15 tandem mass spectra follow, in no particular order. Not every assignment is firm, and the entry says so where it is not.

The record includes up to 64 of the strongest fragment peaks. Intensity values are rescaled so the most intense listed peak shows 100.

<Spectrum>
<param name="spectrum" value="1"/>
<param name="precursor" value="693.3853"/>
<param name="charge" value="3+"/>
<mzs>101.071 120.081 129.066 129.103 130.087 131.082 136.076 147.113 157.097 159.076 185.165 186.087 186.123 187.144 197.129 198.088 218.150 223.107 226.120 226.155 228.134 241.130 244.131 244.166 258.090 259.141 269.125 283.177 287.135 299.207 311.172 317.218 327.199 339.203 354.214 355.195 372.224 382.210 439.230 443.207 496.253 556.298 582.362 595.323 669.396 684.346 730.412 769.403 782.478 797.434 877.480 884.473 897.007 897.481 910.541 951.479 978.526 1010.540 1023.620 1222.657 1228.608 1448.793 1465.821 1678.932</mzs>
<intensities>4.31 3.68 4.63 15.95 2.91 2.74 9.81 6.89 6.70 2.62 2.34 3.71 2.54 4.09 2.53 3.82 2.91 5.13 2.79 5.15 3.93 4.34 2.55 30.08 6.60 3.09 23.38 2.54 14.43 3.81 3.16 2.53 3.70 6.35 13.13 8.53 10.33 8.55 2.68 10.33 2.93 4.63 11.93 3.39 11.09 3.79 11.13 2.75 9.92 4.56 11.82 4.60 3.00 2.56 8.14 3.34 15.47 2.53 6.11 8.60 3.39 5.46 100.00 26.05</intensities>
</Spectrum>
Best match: AGGTIGGVPC(cam)K(cam)LQLSPIQPK [moderate, 75%]; or something unlisted [very weak, 25%]
Precursor neutral mass: 2077.134 Da
Fragment ions: 1465.821 [y12], 244.166 [y2], 1678.932 [y15], 269.125 [b4-H2O], 129.103 [y1-H2O], 287.135 [b4], 354.214 [y3-H2O], 582.362 [y5], 669.396 [y6], 372.224 [y3], 443.207 [PC(cam)K(cam) internal], 782.478 [y7], 382.210 [b5-H2O], 355.195 [y3-NH3], 910.541 [y8], 147.113 [y1], 157.097 [GV internal], 258.090 [PC(cam) internal], 339.203 [PIQ internal], 1023.620 [y9], 1448.793 [y12-NH3], 226.155 [y2-H2O], 129.066 [b2], 797.434 [PC(cam)K(cam)LQL internal], 101.071 [a2], 228.134 [IGG internal], 299.207 [K(cam)L internal], 684.346 [PC(cam)K(cam)LQ internal], 186.087 [b3], 595.323 [b8-H2O], 311.172 [GGVP internal], 259.141 [a4], 496.253 [b7-H2O], 130.087 [y1-NH3], 226.120 [QP internal], 131.082 [GT-CO internal], 439.230 [b6-H2O], 159.076 [GT internal], 197.129 [VP internal]

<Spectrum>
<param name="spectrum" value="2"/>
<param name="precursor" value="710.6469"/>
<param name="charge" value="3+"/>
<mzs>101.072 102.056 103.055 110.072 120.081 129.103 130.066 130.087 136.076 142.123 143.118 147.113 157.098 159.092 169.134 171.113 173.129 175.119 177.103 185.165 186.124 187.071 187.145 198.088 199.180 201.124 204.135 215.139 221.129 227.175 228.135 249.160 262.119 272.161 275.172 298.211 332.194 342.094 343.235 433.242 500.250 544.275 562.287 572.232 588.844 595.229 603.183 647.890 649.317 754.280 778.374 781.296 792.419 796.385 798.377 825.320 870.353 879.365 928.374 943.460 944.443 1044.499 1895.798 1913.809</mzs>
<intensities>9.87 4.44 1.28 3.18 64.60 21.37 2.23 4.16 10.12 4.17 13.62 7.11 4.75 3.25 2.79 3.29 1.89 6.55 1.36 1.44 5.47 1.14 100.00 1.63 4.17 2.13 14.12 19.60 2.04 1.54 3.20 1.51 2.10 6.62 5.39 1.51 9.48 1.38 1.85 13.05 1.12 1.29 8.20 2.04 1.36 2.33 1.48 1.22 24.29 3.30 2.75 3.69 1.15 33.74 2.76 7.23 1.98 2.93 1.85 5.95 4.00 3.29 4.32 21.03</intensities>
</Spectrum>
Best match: TIGVEDDAFNTFFSETGAGK and an aluminium ion in place of three protons (+23.958 Da), position not fixed by the fragments [strong, 90%]
Source protein: Tubulin alpha chain (TB927.1.2340, Q4GYY5); Precursor neutral mass: 2128.919 Da
Fragment ions: 187.145 [a2], 120.081 [imm(F)], 796.385 [y8], 649.317 [y7], 129.103 [y1-H2O], 215.139 [b2], 204.135 [y2], 143.118 [IG-CO internal], 433.242 [y5], 332.194 [y4], 562.287 [y6], 825.320 [b8], 147.113 [y1], 272.161 [b3], 943.460 [y9], 186.124 [y2-H2O], 275.172 [y3], 157.098 [GV internal], 102.056 [imm(E)], 130.087 [y1-NH3], 754.280 [b7], 171.113 [IG internal], 1044.499 [y10], 778.374 [y8-H2O], 262.119 [FN internal], 544.275 [y6-H2O], 187.071 [DA internal]

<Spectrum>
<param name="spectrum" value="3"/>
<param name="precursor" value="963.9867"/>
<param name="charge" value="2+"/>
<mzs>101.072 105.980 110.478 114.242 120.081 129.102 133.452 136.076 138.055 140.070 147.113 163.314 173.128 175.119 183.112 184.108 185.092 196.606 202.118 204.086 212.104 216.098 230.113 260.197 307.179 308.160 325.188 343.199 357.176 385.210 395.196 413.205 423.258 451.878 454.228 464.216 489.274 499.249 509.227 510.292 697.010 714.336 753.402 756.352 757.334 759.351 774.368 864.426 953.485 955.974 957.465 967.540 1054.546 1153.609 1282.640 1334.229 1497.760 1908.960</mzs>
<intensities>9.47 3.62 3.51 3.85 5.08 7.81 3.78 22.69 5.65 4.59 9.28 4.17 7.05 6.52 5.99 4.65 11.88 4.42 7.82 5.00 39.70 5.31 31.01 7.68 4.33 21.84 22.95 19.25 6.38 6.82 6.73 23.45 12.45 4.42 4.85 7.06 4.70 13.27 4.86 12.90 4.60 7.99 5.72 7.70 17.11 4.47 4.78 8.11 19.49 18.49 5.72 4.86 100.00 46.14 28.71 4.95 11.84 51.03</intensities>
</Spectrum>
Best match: QTLSSQEVTAT(fo)ATASYLK [moderate, 70%]; or QTLSSQEVTATAT(fo)ASYLK [very weak, 15%]; or something unlisted [very weak, 15%]
The site of the modification is ambiguous.
Source protein: Variant surface glycoprotein MITAT 1.2 (P26332); Precursor neutral mass: 1925.959 Da
Fragment ions for the first candidate: 1054.546 [y10], 1153.609 [y11], 212.104 [b2-H2O], 230.113 [b2], 1282.640 [y12], 413.205 [b4-NH3], 325.188 [b3-H2O], 136.076 [imm(Y)], 953.485 [y9], 343.199 [b3], 757.334 [b7-NH3], 499.249 [b5-H2O], 510.292 [y4], 423.258 [y3], 1497.760 [y14], 101.072 [a1], 147.113 [y1], 202.118 [a2], 129.102 [y1-H2O], 756.352 [b7-H2O], 260.197 [y2], 357.176 [QEV internal], 753.402 [y7], 957.465 [b9-NH3], 216.098 [SQ internal], 774.368 [b7]

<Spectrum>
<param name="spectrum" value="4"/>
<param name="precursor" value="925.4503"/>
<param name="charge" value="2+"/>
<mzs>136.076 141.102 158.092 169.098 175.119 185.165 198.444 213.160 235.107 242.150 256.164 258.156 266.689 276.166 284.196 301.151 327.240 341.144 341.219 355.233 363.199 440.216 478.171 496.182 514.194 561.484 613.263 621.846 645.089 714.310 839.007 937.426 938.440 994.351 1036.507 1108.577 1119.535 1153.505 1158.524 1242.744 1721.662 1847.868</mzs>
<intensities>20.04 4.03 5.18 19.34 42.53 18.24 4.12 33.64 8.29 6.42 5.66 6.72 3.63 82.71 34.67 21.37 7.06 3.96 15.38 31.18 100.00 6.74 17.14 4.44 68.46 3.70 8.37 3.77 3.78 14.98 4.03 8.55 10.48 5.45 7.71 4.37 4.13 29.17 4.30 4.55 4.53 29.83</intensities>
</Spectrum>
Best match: VIAAVENPQDVTVC(triox)STR [strong, 90%]
Mods: trioxidation on C14; Formula: C75H128N22O30S; Monoisotopic mass: 1848.8887 Da; Precursor neutral mass: 1848.886 Da
Fragment ions: 363.199 [y3], 276.166 [y2], 514.194 [y4], 175.119 [y1], 284.196 [b3], 213.160 [b2], 355.233 [b4], 1153.505 [y10], 185.165 [a2], 714.310 [y6], 613.263 [y5], 327.240 [a4], 440.216 [VENP internal], 258.156 [y2-H2O], 242.150 [AAV internal], 256.164 [IAA internal], 158.092 [y1-NH3], 496.182 [y4-H2O], 341.144 [ENP internal]

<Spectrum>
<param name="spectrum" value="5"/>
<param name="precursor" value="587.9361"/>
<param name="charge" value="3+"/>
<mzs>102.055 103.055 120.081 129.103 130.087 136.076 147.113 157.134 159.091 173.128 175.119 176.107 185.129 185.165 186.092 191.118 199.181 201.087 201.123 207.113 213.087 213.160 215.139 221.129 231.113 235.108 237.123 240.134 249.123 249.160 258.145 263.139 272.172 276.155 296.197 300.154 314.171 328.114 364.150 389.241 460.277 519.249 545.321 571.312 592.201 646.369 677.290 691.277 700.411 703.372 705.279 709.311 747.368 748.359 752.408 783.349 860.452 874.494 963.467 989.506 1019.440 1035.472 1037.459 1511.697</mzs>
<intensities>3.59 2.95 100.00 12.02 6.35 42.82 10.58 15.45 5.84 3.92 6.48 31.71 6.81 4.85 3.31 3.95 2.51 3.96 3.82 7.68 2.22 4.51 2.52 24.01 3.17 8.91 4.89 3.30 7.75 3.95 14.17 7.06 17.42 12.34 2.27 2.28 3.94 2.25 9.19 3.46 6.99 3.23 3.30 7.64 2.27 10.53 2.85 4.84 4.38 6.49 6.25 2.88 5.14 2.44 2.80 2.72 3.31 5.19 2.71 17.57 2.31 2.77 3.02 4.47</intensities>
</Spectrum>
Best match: FTYAEIYFDQAIEK, carrying an aluminium ion in place of three protons (+23.958 Da) at an undetermined site [strong, 90%]
Source protein: Sodium stibogluconate resistance protein (Tb07.27E10.660, Q57ZF5); Precursor neutral mass: 1760.786 Da
Fragment ions: 120.081 [imm(F)], 136.076 [imm(Y)], 221.129 [a2], 157.134 [AI-CO internal], 258.145 [y2-H2O], 276.155 [y2], 129.103 [y1-H2O], 147.113 [y1], 364.150 [YAE internal], 235.108 [YA internal], 249.123 [b2], 207.113 [YA-CO internal], 571.312 [y5-NH3], 460.277 [y4], 185.129 [AI internal], 130.087 [y1-NH3], 201.087 [AE internal], 314.171 [AEI internal], 102.055 [imm(E)], 389.241 [y3], 231.113 [b2-H2O], 1037.459 [y8], 709.311 [y6-H2O], 1035.472 [b8], 1019.440 [y8-H2O]

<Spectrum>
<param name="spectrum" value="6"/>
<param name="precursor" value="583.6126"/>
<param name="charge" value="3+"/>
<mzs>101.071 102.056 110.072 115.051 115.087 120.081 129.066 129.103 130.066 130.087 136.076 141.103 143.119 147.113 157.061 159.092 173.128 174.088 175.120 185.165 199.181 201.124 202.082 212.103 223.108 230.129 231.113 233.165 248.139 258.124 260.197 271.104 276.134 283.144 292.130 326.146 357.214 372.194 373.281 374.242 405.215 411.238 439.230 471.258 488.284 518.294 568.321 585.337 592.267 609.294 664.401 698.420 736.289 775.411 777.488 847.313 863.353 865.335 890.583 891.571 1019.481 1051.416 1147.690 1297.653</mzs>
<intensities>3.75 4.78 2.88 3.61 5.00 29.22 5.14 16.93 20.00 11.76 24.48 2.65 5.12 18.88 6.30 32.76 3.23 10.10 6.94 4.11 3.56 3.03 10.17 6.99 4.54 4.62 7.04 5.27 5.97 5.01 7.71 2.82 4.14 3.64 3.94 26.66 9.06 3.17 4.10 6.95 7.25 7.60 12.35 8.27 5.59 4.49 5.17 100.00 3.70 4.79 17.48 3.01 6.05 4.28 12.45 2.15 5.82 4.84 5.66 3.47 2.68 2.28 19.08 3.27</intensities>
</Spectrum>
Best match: NSSYFIEWIPNNIK, carrying an aluminium ion in place of three protons (+23.958 Da) at an undetermined site [strong, 90%]
Source protein: Tubulin beta chain (TB927.1.2330, Q4GYY6); Precursor neutral mass: 1747.816 Da
Fragment ions: 585.337 [y5], 159.092 [imm(W)], 120.081 [imm(F)], 326.146 [PNN internal], 136.076 [imm(Y)], 147.113 [y1], 129.103 [y1-H2O], 439.230 [IPNN internal], 130.087 [y1-NH3], 202.082 [b2], 174.088 [a2], 357.214 [y3-NH3], 471.258 [y4-NH3], 260.197 [y2], 212.103 [PN internal], 374.242 [y3], 488.284 [y4], 865.335 [b7], 1297.653 [y10], 698.420 [y6], 271.104 [b3-H2O], 1051.416 [b8]

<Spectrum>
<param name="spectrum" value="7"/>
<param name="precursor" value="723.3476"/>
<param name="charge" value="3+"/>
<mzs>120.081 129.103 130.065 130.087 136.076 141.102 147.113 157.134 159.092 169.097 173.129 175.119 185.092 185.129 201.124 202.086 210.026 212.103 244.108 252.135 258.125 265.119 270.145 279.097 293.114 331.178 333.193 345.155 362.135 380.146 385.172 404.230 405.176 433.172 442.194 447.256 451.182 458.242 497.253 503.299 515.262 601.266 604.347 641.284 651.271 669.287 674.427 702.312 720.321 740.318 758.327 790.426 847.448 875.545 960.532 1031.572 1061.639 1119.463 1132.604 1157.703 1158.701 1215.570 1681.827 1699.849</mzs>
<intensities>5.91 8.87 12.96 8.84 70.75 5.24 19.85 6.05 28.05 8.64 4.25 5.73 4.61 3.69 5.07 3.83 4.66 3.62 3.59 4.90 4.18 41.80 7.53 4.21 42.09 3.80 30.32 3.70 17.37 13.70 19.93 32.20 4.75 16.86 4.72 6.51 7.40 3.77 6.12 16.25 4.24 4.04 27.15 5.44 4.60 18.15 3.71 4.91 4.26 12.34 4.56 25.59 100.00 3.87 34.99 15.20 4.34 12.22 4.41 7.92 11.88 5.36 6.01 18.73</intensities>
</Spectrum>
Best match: unknown
Precursor neutral mass: 2167.021 Da

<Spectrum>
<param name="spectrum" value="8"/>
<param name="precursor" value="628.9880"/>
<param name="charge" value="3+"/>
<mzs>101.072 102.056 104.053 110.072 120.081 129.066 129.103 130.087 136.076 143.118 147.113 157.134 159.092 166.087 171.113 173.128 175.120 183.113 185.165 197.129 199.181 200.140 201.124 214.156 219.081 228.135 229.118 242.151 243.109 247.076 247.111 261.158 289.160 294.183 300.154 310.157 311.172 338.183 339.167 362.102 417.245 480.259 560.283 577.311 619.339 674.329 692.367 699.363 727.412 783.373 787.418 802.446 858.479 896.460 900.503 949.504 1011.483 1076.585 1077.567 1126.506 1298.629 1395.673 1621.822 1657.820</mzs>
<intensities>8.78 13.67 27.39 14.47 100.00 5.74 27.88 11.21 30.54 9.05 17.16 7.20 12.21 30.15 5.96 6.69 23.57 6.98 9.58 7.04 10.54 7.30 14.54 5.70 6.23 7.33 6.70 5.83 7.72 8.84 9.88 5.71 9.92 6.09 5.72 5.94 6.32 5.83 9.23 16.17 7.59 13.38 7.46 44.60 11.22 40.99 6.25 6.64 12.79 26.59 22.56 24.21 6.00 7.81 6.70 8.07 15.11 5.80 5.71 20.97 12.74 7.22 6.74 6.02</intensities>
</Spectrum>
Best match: VM(ox)QLVSDFFGGK(cam)ELNK [very weak, 35%]; or something unlisted [moderate, 65%]
Precursor neutral mass: 1883.942 Da
Fragment ions: 120.081 [imm(F)], 129.103 [y1-H2O], 104.053 [imm(M)], 802.446 [y7], 147.113 [y1], 102.056 [imm(E)], 727.412 [y6-H2O], 1298.629 [y11], 130.087 [y1-NH3], 247.111 [b2], 101.072 [imm(Q)], 949.504 [y8], 183.113 [b2-CH4SO], 1621.822 [y14-NH3], 699.363 [y12^2], 311.172 [b3-CH4SO], 261.158 [y2]

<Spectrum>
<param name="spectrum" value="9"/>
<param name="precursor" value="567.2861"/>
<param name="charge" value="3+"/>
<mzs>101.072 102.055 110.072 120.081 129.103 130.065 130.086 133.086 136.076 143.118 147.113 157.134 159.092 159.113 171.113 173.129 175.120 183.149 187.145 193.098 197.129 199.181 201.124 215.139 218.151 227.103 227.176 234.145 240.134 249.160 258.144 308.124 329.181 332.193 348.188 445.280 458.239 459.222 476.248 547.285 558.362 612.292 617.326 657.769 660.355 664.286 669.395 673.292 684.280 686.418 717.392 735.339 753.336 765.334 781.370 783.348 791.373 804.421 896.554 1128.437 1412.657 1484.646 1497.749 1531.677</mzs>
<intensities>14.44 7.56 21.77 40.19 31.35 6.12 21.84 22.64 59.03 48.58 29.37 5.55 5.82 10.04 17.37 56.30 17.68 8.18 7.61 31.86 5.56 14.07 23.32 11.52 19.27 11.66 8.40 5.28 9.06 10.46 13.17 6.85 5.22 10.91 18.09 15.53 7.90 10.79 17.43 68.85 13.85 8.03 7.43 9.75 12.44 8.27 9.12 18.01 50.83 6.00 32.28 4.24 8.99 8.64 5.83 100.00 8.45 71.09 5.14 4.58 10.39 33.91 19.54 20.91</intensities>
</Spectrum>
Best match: SLSSLGDVISGLAQNSK, carrying an aluminium ion in place of three protons (+23.958 Da) at an undetermined site [strong, 90%]
Source protein: Kinesin-like protein (Tb10.61.1750, Q388B7); Precursor neutral mass: 1698.836 Da
Fragment ions: 783.348 [b8], 804.421 [y8], 547.285 [y5], 173.129 [a2], 684.280 [b7], 143.118 [LG-CO internal], 717.392 [y7], 129.103 [y1-H2O], 147.113 [y1], 201.124 [b2], 130.086 [y1-NH3], 348.188 [y3], 476.248 [y4], 171.113 [LG internal], 101.072 [imm(Q)], 258.144 [SLG internal], 459.222 [y4-NH3], 240.134 [SLG-H2O internal], 765.334 [b8-H2O], 458.239 [y4-H2O], 234.145 [y2], 329.181 [SGLA internal]

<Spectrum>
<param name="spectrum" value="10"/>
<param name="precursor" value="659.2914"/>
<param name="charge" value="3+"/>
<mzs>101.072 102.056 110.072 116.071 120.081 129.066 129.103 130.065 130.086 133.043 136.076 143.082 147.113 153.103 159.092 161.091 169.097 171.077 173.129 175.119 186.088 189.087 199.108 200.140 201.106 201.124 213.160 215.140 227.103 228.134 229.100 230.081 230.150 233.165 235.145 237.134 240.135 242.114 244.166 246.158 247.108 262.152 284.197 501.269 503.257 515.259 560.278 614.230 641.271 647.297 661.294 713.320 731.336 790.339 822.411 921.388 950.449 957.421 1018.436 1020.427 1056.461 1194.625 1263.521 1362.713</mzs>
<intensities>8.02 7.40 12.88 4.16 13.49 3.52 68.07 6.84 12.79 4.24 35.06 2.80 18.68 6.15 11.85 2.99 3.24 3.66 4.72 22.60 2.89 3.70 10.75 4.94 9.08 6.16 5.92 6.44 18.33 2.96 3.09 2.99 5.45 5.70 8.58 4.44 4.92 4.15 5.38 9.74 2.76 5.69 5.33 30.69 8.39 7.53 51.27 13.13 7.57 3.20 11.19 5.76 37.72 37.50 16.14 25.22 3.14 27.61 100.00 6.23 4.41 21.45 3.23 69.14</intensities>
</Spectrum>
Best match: KWEGTEPEPMEC(cam)PGAEK isolated at M+1 [strong, 90%]
Mods: carbamidomethylation on C12; Formula: C84H127N21O30S2; Monoisotopic mass: 1973.8499 Da; Source protein: RING-type domain-containing protein (Tb11.02.2470, Q385T2); Precursor neutral mass: 1974.852 Da (M+1 peak)
Fragment ions: 1018.436 [y9], 129.103 [y1-H2O], 731.336 [b6], 790.339 [y7], 501.269 [y5], 957.421 [b8], 921.388 [y8], 147.113 [y1], 130.086 [y1-NH3], 159.092 [imm(W)], 661.294 [y6], 102.056 [imm(E)], 713.320 [b6-H2O], 133.043 [imm(C(cam))]

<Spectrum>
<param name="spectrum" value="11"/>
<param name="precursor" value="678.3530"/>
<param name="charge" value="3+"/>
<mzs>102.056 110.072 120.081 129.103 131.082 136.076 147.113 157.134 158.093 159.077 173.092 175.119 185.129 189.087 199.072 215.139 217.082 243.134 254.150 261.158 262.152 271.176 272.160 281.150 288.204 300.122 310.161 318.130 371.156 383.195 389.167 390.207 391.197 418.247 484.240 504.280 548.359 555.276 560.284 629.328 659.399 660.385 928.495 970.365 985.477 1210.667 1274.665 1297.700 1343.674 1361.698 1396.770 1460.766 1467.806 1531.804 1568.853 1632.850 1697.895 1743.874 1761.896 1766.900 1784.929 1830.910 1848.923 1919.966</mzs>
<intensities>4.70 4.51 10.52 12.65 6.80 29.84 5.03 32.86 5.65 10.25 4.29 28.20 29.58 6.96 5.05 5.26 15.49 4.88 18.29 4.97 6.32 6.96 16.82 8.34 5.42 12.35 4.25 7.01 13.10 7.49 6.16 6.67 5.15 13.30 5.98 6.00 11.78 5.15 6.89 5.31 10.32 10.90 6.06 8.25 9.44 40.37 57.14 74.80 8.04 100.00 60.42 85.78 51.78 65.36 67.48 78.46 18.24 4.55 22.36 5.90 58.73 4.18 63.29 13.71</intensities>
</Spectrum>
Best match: LASETAVSPSASAM(ox)AIGR(me)GAR [very weak, 30%]; or something unlisted [moderate, 70%]
Precursor neutral mass: 2032.037 Da
Fragment ions: 1361.698 [y14], 1460.766 [y15], 1632.850 [y17], 1297.700 [y14-CH4SO], 1568.853 [y17-CH4SO], 1531.804 [y16], 1848.923 [y19], 1396.770 [y15-CH4SO], 1784.929 [y19-CH4SO], 1274.665 [y13], 1467.806 [y16-CH4SO], 1210.667 [y13-CH4SO], 157.134 [a2], 185.129 [b2], 175.119 [y1], 1761.896 [y18], 254.150 [b3-H2O], 1697.895 [y18-CH4SO], 272.160 [b3], 217.082 [SE internal], 1919.966 [y20], 300.122 [SET-H2O internal], 159.077 [AS internal], 383.195 [b4-H2O], 318.130 [SET internal], 189.087 [SE-CO internal], 131.082 [AS-CO internal], 389.167 [ASET internal], 484.240 [b5-H2O], 158.093 [y1-NH3], 629.328 [y13-NH3^2], 555.276 [b6-H2O], 199.072 [SE-H2O internal], 102.056 [imm(E)], 1743.874 [y18-H2O], 173.092 [TA internal], 1830.910 [y19-H2O]

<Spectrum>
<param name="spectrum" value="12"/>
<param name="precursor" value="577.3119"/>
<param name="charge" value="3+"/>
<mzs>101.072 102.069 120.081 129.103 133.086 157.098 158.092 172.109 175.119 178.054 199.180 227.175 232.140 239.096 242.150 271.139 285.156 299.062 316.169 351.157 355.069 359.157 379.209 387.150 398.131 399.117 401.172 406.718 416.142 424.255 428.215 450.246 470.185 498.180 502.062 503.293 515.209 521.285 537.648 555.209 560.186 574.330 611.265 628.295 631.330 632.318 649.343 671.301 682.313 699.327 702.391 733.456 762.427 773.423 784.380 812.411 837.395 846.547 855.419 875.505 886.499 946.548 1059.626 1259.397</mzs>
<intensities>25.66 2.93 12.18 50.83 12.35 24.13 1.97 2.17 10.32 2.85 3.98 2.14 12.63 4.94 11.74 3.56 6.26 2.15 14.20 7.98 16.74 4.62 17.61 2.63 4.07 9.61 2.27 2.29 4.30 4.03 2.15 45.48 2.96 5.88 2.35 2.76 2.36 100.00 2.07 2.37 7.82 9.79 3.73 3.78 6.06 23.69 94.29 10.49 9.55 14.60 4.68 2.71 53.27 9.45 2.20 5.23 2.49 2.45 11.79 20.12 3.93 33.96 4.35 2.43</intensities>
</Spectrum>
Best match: GVQGN(deam)DVIALLQAAFGR [strong, 90%]
Mods: deamidation on N5; Formula: C76H124N22O24; Monoisotopic mass: 1728.9159 Da; Precursor neutral mass: 1728.914 Da
Fragment ions: 521.285 [y5], 649.343 [y6], 762.427 [y7], 129.103 [a2], 450.246 [y4], 946.548 [y9], 101.072 [imm(Q)], 157.098 [b2], 632.318 [y6-NH3], 875.505 [y8], 379.209 [y3], 232.140 [y2], 120.081 [imm(F)], 855.419 [b9], 242.150 [LQ internal], 671.301 [b7], 175.119 [y1], 285.156 [b3], 1059.626 [y10], 416.142 [QGN(deam)D internal], 199.180 [LL-CO internal], 271.139 [QAA internal], 387.150 [GN(deam)DV internal], 555.209 [b6-NH3], 784.380 [b8], 227.175 [LL internal], 158.092 [y1-NH3]

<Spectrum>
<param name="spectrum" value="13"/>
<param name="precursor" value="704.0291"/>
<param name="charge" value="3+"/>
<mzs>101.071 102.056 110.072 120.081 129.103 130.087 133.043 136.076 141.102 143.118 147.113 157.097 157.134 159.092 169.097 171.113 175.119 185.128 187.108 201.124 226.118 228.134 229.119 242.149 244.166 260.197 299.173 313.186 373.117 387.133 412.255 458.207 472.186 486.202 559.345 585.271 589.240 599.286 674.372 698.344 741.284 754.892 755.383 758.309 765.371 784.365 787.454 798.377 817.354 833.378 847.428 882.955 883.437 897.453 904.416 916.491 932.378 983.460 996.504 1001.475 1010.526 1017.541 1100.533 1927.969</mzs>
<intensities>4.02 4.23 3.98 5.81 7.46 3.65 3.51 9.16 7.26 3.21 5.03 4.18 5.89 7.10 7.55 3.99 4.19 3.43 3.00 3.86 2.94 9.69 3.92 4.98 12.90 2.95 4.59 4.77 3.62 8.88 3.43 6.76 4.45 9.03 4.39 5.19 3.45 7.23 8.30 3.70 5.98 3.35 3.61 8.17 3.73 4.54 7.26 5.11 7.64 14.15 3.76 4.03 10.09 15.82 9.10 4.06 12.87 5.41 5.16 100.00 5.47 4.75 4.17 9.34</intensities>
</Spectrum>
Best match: none found
Precursor neutral mass: 2109.065 Da

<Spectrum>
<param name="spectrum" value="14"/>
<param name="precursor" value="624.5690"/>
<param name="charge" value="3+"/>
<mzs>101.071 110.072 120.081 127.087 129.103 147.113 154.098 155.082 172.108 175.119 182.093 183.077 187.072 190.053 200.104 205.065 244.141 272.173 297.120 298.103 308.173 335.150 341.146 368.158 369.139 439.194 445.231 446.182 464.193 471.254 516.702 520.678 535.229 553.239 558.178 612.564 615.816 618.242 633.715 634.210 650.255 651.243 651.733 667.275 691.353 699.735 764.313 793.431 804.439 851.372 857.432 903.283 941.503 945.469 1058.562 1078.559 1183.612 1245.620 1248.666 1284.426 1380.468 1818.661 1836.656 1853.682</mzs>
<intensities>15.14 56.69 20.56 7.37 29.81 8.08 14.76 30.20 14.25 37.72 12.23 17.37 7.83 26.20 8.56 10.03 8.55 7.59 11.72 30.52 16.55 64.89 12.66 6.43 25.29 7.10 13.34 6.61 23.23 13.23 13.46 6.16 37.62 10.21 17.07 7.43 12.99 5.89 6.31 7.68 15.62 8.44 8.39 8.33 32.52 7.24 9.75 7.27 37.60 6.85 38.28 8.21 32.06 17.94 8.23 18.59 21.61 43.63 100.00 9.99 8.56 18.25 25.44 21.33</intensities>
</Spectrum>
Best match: QADAANNFHDNDAEC(cam)R with an aluminium ion in place of three protons (+23.958 Da) (unlocalised) [strong, 90%]
Source protein: Variant surface glycoprotein MITAT 1.2 (P26332); Precursor neutral mass: 1870.685 Da
Fragment ions: 335.150 [y2], 110.072 [imm(H)], 175.119 [y1], 535.229 [y4], 298.103 [b3-NH3], 369.139 [b4-NH3], 464.193 [y3], 120.081 [imm(F)], 183.077 [b2-NH3], 650.255 [y5], 101.071 [a1], 172.108 [a2], 182.093 [b2-H2O], 297.120 [b3-H2O], 553.239 [b6-H2O], 1284.426 [y10-NH3], 764.313 [y6], 200.104 [b2], 651.243 [y10^2], 667.275 [b7-H2O], 903.283 [y7], 699.735 [y11-NH3^2], 439.194 [b5-H2O], 446.182 [y3-H2O], 368.158 [b4-H2O], 520.678 [y8^2]

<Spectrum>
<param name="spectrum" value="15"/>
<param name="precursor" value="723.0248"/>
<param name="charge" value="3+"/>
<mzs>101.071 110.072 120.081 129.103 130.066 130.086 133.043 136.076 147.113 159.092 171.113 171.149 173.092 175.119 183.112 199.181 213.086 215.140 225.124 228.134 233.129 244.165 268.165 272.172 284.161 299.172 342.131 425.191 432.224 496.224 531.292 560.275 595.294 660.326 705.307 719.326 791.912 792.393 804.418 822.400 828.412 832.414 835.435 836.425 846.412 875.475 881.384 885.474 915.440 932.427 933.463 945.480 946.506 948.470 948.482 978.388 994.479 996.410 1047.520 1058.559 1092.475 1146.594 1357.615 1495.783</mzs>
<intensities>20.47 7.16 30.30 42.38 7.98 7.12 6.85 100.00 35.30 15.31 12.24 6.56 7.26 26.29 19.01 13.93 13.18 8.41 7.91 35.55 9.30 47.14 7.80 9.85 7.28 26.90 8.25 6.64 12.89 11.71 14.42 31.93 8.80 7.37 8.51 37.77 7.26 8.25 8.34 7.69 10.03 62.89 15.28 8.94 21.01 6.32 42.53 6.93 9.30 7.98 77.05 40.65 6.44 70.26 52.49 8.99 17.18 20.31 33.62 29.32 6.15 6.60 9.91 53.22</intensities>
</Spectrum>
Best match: ATITKDDTVLLN(deam)GGGDVAM(ox)MK [strong, 90%]
Mods: deamidation on N12 and oxidation on M19; Formula: C90H155N23O34S2; Monoisotopic mass: 2166.0548 Da; Source protein: Chaperonin HSP60, mitochondrial (HSP60, Q37683); Precursor neutral mass: 2166.053 Da
Fragment ions: 881.384 [y9], 129.103 [y1-H2O], 945.480 [b9], 147.113 [y1], 1058.559 [b10], 846.412 [b8], 996.410 [y10], 531.292 [y5-CH4SO], 432.224 [y4-CH4SO], 496.224 [y4], 828.412 [b8-H2O], 978.388 [y10-H2O], 836.425 [b17^2], 595.294 [y5], 268.165 [b3-H2O], 173.092 [b2], 130.086 [y1-NH3], 425.191 [y3], 1092.475 [y11-NH3]

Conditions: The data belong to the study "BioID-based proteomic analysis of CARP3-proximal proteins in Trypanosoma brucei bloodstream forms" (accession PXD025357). Species of origin: Trypanosoma brucei. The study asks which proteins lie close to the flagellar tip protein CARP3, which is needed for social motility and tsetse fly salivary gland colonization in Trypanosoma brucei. The peptides come from proteins digested with trypsin. For these measurements the instrument was Q Exactive. These are deconvoluted peaks, so an ion of higher charge, the precursor included, can appear at its 1+ m/z.